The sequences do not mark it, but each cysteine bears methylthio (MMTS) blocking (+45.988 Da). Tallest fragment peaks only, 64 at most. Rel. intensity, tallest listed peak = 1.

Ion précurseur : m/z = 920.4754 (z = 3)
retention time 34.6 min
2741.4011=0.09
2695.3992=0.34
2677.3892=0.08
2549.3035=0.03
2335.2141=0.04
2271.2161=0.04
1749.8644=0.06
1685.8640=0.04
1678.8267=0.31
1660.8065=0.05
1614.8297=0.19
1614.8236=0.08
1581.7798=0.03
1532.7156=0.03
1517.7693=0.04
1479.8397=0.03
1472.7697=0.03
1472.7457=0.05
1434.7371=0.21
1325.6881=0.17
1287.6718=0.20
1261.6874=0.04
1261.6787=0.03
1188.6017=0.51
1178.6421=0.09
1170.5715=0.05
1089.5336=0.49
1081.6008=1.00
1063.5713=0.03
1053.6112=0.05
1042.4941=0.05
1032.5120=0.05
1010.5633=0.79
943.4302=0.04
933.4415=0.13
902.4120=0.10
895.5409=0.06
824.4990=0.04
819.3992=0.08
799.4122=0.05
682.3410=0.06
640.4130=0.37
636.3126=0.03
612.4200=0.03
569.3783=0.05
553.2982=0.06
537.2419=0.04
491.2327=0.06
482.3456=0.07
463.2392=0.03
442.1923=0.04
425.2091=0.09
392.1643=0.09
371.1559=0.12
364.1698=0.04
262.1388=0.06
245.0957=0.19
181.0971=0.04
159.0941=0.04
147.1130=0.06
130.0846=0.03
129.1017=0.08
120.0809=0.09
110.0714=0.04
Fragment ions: y1 +K 147.1130; y2 +D 262.1388; y4 +KY 553.2982; y5 +E 682.3410; y6 +H 819.3992; y7 +N 933.4415; y8 +V 1032.5120; y9 +G 1089.5336; y10 +V 1188.6017; y11 +V 1287.6718; y12 +F 1434.7371; y13 +M(ox) 1581.7798; y14 +P 1678.8267; y15 +A 1749.8644; b4 482.3456; b5 +S 569.3783; b6 +A 640.4130; b8 +PS 824.4990; b9 +A 895.5409; b10 +D 1010.5633; b11 +A 1081.6008; b13 +PM(ox) 1325.6881; b14 +F 1472.7457; b22 2335.2141; y1-H2O 129.1017; y1-NH3 130.0846; y13-CH4SO 1517.7693; y14-CH4SO 1614.8297; y14-H2O 1660.8065; y15-CH4SO 1685.8640; b2-NH3(2+) 120.0809; b13-CH4SO 1261.6874; b22-CH4SO 2271.2161; b24-CH4SO 2549.3035; a6 612.4200; a11 1053.6112; int. PM(ox) 245.0957; int. PSAD 371.1559; int. PM(ox)F 392.1643; int. PSADA 442.1923; int. PM(ox)FV 491.2327; imm(H) 110.0714
Possible sequences:
  RVIISAPSADAPM(ox)FVVGVNHEKYDK	0.99
Mods: oxidation on M13
Monoisotopic mass: 2758.4112 Da
Precursor mass error: -2.5 ppm
Intensity explained: 81%
Backbone bonds with an ion: 20 of 24
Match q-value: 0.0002
Stretches of unproven order: R1-I4, P7-S8

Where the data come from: The specimen is from Acipenser baerii. Conditions of this sample: material: seminal plasma; treatment: LH-RH injection. The protease used was trypsin. Mass spectrometer used: Orbitrap Exploris 480.